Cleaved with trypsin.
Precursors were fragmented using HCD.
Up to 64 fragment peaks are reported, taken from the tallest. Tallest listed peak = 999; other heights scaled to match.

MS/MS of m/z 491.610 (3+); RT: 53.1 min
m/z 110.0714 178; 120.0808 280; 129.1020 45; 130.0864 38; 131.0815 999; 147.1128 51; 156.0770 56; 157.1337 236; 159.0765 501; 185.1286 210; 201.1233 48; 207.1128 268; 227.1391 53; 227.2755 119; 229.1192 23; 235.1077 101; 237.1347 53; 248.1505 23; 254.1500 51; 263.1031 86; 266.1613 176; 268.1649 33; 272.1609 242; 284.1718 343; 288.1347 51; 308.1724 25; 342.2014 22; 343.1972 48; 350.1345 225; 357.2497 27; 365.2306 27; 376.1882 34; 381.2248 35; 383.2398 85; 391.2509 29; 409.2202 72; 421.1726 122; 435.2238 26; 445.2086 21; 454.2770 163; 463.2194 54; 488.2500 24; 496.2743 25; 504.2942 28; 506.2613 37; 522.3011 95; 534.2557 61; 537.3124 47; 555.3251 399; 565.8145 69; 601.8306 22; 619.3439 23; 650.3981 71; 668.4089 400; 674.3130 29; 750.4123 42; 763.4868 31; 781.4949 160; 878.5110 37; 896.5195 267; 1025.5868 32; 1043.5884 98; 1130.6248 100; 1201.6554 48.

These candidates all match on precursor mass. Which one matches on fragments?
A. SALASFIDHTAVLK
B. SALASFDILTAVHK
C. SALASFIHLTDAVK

B = SALASFDILTAVHK.

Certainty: 99%
Fragment assignments: y1 at 147.1128 | y2 at 284.1718 | y3 at 383.2398 | y4 at 454.2770 | y5 at 555.3251 | y6 at 668.4089 | y7 at 781.4949 | y7^2+ at 391.2509 | y8 at 896.5195 | y9 at 1043.5884 | y9^2+ at 522.3011 | y10 at 1130.6248 | y10^2+ at 565.8145 | y11 at 1201.6554 | b2 at 159.0765 | b3 at 272.1609 | b4 at 343.1972 | y1-H2O at 129.1020 | y1-NH3 at 130.0864 | y2-H2O at 266.1613 | y3-H2O at 365.2306 | y5-H2O at 537.3124 | y6-H2O at 650.3981 | y7-H2O at 763.4868 | y8-H2O at 878.5110 | y9-H2O at 1025.5868 | b3-H2O at 254.1500 | b7-H2O at 674.3130 | a2 at 131.0815 | internal AL-CO at 157.1337 | internal AL at 185.1286 | internal DI-CO at 201.1233 | internal SF-CO at 207.1128 | internal DI at 229.1192 | internal SF at 235.1077 | internal VH at 237.1347 | internal FD at 263.1031 | internal AVH at 308.1724 | internal DIL at 342.2014 | internal SFD at 350.1345 | internal FDI at 376.1882 | internal TAVH at 409.2202 | internal ASFD at 421.1726 | internal SFDI at 463.2194 | imm. H at 110.0714 | imm. F at 120.0808